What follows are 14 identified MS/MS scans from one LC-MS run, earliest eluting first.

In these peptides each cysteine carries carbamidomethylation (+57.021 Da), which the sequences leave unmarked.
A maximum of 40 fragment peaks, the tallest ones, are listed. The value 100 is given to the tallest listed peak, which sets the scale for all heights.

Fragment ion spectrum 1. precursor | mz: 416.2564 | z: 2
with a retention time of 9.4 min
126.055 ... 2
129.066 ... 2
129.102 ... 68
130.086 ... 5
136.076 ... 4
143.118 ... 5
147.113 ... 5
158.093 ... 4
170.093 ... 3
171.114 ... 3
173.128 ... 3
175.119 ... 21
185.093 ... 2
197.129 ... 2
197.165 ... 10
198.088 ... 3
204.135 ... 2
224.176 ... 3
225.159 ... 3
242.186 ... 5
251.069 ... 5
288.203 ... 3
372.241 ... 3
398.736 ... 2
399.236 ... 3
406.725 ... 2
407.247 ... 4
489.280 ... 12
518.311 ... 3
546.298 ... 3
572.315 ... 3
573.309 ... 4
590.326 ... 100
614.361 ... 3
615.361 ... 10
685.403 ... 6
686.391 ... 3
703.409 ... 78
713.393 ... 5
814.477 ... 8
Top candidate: KLTSNLR
Certainty: 99%
Molecular formula: C35H66N12O11 | Monoisotopic mass: 830.4974 Da | Mass error: +1.0 ppm
Peak assignments: 590.326: y(5), 703.409: y(6), 175.119: y(1), 489.280: y(4), 685.403: y(6)-H2O, 242.186: b(2), 407.247: precursor-H2O²⁺, 158.093: y(1)-NH3, 572.315: y(5)-H2O, 225.159: b(2)-NH3, 224.176: b(2)-H2O, 288.203: y(2)

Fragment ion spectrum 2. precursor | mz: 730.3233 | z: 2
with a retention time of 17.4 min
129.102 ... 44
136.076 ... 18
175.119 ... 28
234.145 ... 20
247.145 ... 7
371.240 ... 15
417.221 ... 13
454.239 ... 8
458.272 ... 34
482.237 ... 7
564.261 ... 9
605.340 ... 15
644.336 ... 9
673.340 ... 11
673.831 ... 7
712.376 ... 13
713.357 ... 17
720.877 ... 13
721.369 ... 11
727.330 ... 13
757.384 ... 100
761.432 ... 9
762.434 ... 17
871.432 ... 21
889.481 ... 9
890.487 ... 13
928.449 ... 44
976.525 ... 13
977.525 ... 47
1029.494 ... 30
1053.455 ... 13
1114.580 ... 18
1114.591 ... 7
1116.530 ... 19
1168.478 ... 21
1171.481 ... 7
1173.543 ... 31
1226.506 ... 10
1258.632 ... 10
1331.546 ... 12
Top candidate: KYDYYYNTDSK
Certainty: 99%
Molecular formula: C67H90N14O23 | Monoisotopic mass: 1458.6303 Da | Mass error: +1.2 ppm | Source protein: Ras GTPase-activating-like protein IQGAP2 (IQGAP2, Q13576) | Organism: Homo sapiens
Peak assignments: 129.102: y(1)-H2O, 1168.478: y(9), 234.145: y(2), 136.076: imm. Y, 727.330: y(6), 1053.455: y(8), 1331.546: y(10), 1226.506: b(9), 564.261: y(5)
Further peaks fit a co-eluting peptide: LSGSHSQGVAYPVR [z=2] - 175.119: y(1), 371.240: y(3), 482.237: b(5), 605.340: y(5), 761.432: y(7), 976.525: y(9)

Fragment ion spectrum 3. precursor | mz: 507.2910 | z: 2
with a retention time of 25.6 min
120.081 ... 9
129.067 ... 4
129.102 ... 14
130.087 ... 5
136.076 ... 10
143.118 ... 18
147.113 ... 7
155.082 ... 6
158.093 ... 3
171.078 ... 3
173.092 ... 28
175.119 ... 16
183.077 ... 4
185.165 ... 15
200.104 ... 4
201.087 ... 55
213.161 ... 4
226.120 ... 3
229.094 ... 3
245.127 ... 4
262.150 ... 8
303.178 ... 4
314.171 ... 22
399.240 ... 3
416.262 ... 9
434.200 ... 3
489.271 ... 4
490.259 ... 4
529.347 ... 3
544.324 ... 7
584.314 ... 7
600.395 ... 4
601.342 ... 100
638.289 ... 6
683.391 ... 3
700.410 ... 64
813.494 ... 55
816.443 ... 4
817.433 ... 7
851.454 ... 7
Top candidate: AELVGQLQR
Certainty: 99%
Molecular formula: C43H76N14O14 | Monoisotopic mass: 1012.5665 Da | Mass error: +0.9 ppm | Source protein: Phospholysine phosphohistidine inorganic pyrophosphate phosphatase (LHPP, Q9H008) | Organism: Homo sapiens
Peak assignments: 601.342: y(5), 700.410: y(6), 201.087: b(2), 813.494: y(7), 173.092: a(2), 314.171: b(3), 175.119: y(1), 185.165: internal LV-CO, 416.262: y(3), 584.314: y(5)-NH3, 544.324: y(4), 303.178: y(2), 183.077: b(2)-H2O, 213.161: internal LV, 683.391: y(6)-NH3, 399.240: y(3)-NH3, 158.093: y(1)-NH3

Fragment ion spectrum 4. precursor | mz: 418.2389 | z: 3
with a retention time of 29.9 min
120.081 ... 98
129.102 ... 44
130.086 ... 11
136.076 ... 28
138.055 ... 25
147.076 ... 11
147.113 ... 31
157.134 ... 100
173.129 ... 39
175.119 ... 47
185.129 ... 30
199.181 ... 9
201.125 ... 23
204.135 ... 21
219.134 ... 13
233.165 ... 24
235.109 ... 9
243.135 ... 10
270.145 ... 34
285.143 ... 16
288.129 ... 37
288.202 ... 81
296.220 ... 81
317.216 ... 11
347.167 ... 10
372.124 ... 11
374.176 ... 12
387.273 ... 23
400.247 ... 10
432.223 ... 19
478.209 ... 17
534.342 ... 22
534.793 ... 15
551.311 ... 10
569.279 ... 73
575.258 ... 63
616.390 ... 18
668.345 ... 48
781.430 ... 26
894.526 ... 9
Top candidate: ALSSLLVHGNNK
Certainty: 99%
Molecular formula: C54H93N17O17 | Monoisotopic mass: 1251.6935 Da | Mass error: +1.1 ppm | Source protein: Rho family-interacting cell polarization regulator 1 (RIPOR1, Q6ZS17) | Organism: Homo sapiens
Peak assignments: 157.134: a(2), 569.279: y(5), 668.345: y(6), 129.102: y(1)-H2O, 147.113: y(1), 185.129: b(2), 781.430: y(7), 432.223: y(4), 285.143: y(5)²⁺, 534.793: y(10)²⁺, 130.086: y(1)-NH3, 894.526: y(8)

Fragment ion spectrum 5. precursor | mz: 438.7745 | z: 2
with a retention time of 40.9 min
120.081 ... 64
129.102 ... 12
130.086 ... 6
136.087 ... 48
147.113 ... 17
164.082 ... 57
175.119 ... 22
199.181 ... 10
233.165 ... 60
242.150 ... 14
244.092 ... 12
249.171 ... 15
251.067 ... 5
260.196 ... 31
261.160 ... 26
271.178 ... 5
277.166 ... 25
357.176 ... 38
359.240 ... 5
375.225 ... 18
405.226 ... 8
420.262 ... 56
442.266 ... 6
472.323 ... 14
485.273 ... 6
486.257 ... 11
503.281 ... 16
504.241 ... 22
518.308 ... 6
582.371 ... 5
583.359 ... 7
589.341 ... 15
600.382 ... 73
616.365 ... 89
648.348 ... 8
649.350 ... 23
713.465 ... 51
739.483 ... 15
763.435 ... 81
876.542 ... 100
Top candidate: VPHAILAR
Certainty: 90%
Molecular formula: C40H69N13O9 | Monoisotopic mass: 875.5341 Da | Mass error: +0.4 ppm | Source protein: Excitatory amino acid transporter 5 (SLC1A7, O00341) | Organism: Homo sapiens
Peak assignments: 876.542: precursor, 175.119: y(1), 472.323: y(4), 405.226: b(4), 518.308: b(5), 359.240: y(3)

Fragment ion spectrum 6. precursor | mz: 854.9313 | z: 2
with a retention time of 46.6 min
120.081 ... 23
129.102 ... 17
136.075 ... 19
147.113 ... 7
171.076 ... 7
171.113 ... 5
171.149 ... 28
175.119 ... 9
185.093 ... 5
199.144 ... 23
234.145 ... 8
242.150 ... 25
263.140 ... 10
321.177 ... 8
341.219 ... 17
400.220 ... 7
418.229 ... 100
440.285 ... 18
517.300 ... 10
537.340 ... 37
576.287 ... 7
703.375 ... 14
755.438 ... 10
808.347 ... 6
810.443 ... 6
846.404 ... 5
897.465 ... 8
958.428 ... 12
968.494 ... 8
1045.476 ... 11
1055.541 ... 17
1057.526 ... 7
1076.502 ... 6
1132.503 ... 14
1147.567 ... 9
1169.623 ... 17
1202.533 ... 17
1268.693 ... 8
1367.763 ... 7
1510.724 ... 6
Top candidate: VVFDTGSSNVWVPSSK
Certainty: 99%
Molecular formula: C77H117N19O25 | Monoisotopic mass: 1707.8468 Da | Mass error: +0.7 ppm | Source protein: Renin (REN, P00797) | Organism: Homo sapiens
Peak assignments: 418.229: y(4), 171.149: a(2), 120.081: imm. F, 199.144: b(2), 129.102: y(1)-H2O, 703.375: y(6), 517.300: y(5), 1147.567: y(11), 234.145: y(2), 321.177: y(3), 147.113: y(1), 400.220: y(4)-H2O, 1510.724: y(14), 185.093: internal PS
Further peaks fit a co-eluting peptide: IQVVVLSASDASPPPVK [z=2] - 242.150: b(2), 341.219: b(3), 440.285: b(4), 537.340: y(5), 897.465: y(9), 1055.541: y(11)

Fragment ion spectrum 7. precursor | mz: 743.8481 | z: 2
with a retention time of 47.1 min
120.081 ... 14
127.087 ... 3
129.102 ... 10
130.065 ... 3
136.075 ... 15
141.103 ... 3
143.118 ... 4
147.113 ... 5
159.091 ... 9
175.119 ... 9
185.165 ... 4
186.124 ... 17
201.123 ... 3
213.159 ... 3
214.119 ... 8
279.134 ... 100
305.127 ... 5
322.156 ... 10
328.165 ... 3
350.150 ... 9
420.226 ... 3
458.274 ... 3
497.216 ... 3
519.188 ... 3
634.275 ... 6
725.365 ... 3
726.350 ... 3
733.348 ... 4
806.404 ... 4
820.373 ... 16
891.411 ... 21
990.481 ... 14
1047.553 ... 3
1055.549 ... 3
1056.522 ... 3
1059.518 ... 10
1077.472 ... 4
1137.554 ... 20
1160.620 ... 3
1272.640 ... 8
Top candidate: WYFVASVGQCNR
Certainty: 99%
Molecular formula: C67H95N19O18S | Monoisotopic mass: 1485.6823 Da | Mass error: -0.5 ppm | Source protein: Papilin (PAPLN, O95428) | Organism: Homo sapiens
Peak assignments: 891.411: y(8), 1137.554: y(10), 820.373: y(7), 136.075: imm. Y, 990.481: y(9), 120.081: imm. F, 322.156: a(2), 175.119: y(1), 350.150: b(2), 159.091: imm. W, 634.275: y(5), 733.348: y(6), 497.216: b(3)

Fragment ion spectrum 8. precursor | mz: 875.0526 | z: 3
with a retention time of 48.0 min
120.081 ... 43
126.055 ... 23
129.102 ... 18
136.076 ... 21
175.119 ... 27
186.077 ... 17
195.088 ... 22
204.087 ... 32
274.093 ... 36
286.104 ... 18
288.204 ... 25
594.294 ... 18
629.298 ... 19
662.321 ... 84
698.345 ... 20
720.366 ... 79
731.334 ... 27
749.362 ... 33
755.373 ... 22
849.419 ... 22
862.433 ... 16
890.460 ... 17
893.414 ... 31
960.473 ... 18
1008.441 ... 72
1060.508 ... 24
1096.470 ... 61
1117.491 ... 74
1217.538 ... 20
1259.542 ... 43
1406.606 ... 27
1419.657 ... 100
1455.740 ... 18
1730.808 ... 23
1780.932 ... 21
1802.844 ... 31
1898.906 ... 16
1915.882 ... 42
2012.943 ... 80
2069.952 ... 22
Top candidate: DKDNFSPGQEVFYSCEPGYDLR
Certainty: 90%
Molecular formula: C115H163N29O40S | Monoisotopic mass: 2622.1333 Da | Mass error: +1.0 ppm
Peak assignments: 720.366: y(6), 1096.470: y(9), 1259.542: y(10), 120.081: imm. F, 175.119: y(1), 1406.606: y(11), 288.204: y(2), 849.419: y(7), 136.076: imm. Y, 1217.538: b(11)

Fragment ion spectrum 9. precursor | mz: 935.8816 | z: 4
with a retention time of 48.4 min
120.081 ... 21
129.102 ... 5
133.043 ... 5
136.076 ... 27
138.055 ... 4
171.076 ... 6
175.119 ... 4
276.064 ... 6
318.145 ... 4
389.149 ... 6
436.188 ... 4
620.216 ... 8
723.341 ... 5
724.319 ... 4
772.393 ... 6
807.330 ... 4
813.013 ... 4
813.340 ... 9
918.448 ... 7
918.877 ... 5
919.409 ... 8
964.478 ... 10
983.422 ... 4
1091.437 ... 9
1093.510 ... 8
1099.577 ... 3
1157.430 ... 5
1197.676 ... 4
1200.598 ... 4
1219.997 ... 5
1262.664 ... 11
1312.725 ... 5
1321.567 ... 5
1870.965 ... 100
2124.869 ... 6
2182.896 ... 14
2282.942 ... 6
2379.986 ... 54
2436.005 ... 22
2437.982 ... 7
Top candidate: CDLCAPGYYGFGPTGCQACQCSHEGALSSLCEK
Certainty: 90%
Molecular formula: C153H230N44O54S6 | Monoisotopic mass: 3739.4928 Da | Mass error: +1.2 ppm | Source protein: Laminin subunit beta-2 (LAMB2, P55268) | Organism: Homo sapiens
Peak assignments: 2379.986: y(21), 136.076: imm. Y, 120.081: imm. F, 964.478: y(9), 1091.437: y(19)²⁺, 620.216: b(5), 1093.510: y(10), 276.064: b(2), 2282.942: y(20), 2124.869: y(18), 389.149: b(3), 723.341: y(6), 133.043: a(1), 129.102: y(1)-H2O, 1157.430: b(10), 918.877: y(16)²⁺, 436.188: y(3), 813.013: y(22)³⁺, 318.145: internal PGY

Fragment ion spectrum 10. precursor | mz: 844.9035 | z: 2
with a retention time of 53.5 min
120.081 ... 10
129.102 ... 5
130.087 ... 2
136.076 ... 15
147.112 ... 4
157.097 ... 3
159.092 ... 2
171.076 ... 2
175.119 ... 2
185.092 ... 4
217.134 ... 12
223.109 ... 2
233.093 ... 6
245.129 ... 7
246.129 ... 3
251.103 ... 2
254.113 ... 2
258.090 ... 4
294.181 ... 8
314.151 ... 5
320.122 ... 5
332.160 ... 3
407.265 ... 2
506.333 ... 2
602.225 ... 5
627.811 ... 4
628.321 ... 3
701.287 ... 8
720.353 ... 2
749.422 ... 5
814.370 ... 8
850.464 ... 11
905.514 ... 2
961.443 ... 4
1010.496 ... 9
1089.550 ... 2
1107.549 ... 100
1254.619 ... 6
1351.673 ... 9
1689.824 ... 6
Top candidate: YSSPFPCTGGEVIFK
Certainty: 99%
Molecular formula: C78H113N17O23S | Monoisotopic mass: 1687.7916 Da | Mass error: +0.5 ppm | Source protein: Netrin-4 (NTN4, Q9HB63) | Organism: Homo sapiens
Peak assignments: 1107.549: y(10), 136.076: imm. Y, 217.134: internal PF-CO, 850.464: y(8), 120.081: imm. F, 1351.673: y(12), 1010.496: y(9), 294.181: y(2), 245.129: internal PF, 1254.619: y(11), 233.093: b(2)-H2O, 749.422: y(7), 602.225: internal PCTGGE, 314.151: internal SPF-H2O, 129.102: y(1)-H2O, 320.122: b(3)-H2O, 147.112: y(1), 185.092: internal SP, 627.811: y(11)²⁺, 258.090: internal PC, 332.160: internal SPF, 157.097: internal SP-CO, 1089.550: y(10)-H2O, 506.333: y(4), 407.265: y(3), 130.087: y(1)-NH3, 223.109: a(2), 251.103: b(2)

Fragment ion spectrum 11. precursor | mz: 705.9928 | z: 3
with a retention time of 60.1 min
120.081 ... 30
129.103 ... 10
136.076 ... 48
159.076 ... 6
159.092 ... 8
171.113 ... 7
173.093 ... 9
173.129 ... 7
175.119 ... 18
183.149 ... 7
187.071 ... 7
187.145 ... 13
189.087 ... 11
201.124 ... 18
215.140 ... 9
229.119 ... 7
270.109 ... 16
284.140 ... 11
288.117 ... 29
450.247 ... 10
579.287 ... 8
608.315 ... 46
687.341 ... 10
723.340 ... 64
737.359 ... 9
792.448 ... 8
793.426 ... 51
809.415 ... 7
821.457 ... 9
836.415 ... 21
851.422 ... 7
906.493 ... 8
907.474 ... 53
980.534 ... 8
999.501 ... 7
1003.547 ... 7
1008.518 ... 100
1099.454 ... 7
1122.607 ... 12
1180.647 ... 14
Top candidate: STGDPWLTDGSYLDGTGFAR
Certainty: 90%
Molecular formula: C93H134N24O33 | Monoisotopic mass: 2114.9545 Da | Mass error: +1.0 ppm | Source protein: Laminin subunit alpha-5 (LAMA5, O15230) | Organism: Homo sapiens
Peak assignments: 723.340: y(7), 136.076: imm. Y, 608.315: y(6), 120.081: imm. F, 175.119: y(1), 270.109: internal GDP, 189.087: b(2), 450.247: y(4), 159.092: imm. W, 999.501: y(9)

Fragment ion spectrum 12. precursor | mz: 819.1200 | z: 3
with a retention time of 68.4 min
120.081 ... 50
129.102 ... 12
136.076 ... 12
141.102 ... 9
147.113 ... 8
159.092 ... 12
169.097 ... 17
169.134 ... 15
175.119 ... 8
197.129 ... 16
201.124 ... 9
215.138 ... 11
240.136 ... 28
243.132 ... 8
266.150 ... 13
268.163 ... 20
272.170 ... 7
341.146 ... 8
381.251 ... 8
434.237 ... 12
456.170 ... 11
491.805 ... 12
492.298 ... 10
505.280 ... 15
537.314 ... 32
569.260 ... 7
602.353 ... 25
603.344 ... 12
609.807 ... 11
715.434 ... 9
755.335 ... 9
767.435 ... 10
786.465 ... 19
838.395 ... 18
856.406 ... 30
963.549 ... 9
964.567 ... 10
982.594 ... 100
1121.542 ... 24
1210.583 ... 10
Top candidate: DPAGDISVTPPAPAALPVALPTVASK
Certainty: 90%
Molecular formula: C111H183N27O35 | Monoisotopic mass: 2454.3370 Da | Mass error: +0.5 ppm | Source protein: InaD-like protein (PATJ, Q8NI35) | Organism: Homo sapiens
Peak assignments: 982.594: y(10), 856.406: b(9), 240.136: internal APA, 602.353: y(6), 1121.542: b(12), 786.465: y(8), 838.395: b(9)-H2O, 169.097: internal PA, 197.129: internal PV, 169.134: internal PV-CO, 505.280: internal PPAPAA, 266.150: internal PPA, 434.237: internal PPAPA, 491.805: y(10)²⁺, 129.102: y(1)-H2O, 456.170: b(5), 964.567: y(10)-H2O, 141.102: internal PA-CO, 201.124: internal IS, 715.434: y(7), 147.113: y(1), 341.146: b(4), 381.251: internal ALPV, 569.260: b(6)

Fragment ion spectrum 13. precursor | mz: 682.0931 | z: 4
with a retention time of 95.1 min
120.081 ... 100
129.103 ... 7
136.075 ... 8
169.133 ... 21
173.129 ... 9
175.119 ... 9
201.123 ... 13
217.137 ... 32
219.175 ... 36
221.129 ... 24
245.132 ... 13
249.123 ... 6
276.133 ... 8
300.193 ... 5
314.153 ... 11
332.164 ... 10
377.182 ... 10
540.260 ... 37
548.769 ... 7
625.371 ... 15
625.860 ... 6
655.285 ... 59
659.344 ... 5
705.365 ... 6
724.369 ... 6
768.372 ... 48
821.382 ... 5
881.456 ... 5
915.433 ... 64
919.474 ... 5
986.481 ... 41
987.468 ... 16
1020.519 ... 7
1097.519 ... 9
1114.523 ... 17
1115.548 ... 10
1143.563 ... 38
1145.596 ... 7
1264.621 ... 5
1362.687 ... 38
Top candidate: IMSLVDPNHSGLVTFQAFIDFMSR
Certainty: 90%
Molecular formula: C123H189N31O35S2 | Monoisotopic mass: 2724.3404 Da | Mass error: +1.1 ppm | Source protein: Alpha-actinin-4 (ACTN4, O43707) | Organism: Homo sapiens
Peak assignments: 120.081: imm. F, 915.433: y(7), 655.285: y(5), 768.372: y(6), 986.481: y(8), 540.260: y(4), 217.137: a(2), 221.129: internal TF-CO, 1114.523: y(9), 245.132: b(2), 201.123: internal SL, 314.153: b(3)-H2O, 332.164: b(3), 377.182: internal TFQ, 1097.519: y(9)-NH3, 173.129: internal SL-CO, 175.119: y(1), 276.133: internal FQ, 548.769: y(9)-H2O²⁺, 724.369: b(14)-NH3²⁺, 249.123: internal TF, 300.193: internal SLV, 1264.621: b(12), 659.344: b(6)

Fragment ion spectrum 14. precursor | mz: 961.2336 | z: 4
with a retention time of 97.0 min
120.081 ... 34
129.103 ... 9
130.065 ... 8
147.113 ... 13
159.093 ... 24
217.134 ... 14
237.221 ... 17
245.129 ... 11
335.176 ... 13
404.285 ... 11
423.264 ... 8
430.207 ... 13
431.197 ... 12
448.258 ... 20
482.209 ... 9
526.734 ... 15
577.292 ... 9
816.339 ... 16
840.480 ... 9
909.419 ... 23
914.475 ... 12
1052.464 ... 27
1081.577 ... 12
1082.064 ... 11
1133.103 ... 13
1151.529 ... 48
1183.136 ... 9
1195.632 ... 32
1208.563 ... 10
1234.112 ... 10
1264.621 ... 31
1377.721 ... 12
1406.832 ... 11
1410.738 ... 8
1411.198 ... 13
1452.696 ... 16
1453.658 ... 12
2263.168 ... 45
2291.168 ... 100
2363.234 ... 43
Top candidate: RSADMWSFAVLLWELVTREVPFADLSNMEIGMK
Certainty: 90%
Molecular formula: C174H269N43O49S3 | Monoisotopic mass: 3840.9041 Da | Mass error: +0.3 ppm | Source protein: Scaffold protein ILK (ILK, Q13418) | Organism: Homo sapiens
Peak assignments: 2291.168: b(19), 1151.529: b(10), 2263.168: a(19), 120.081: imm. F, 1195.632: b(20)²⁺, 1264.621: b(11), 1052.464: b(9), 159.093: imm. W, 909.419: y(8), 448.258: y(4), 1452.696: y(13), 816.339: b(7)-H2O, 526.734: b(9)²⁺, 217.134: internal PF-CO, 430.207: b(4), 335.176: y(3), 147.113: y(1), 1081.577: b(18)²⁺, 431.197: internal PFAD, 1377.721: b(12), 245.129: internal PF, 1208.563: y(11), 129.103: y(1)-H2O, 482.209: b(8)-H2O²⁺, 577.292: y(5), 1410.738: b(24)²⁺

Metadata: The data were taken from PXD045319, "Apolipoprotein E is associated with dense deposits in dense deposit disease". Species sampled: Homo sapiens. Sample conditions: material: laser-microdissected glomeruli (FFPE kidney biopsy). Digested with trypsin.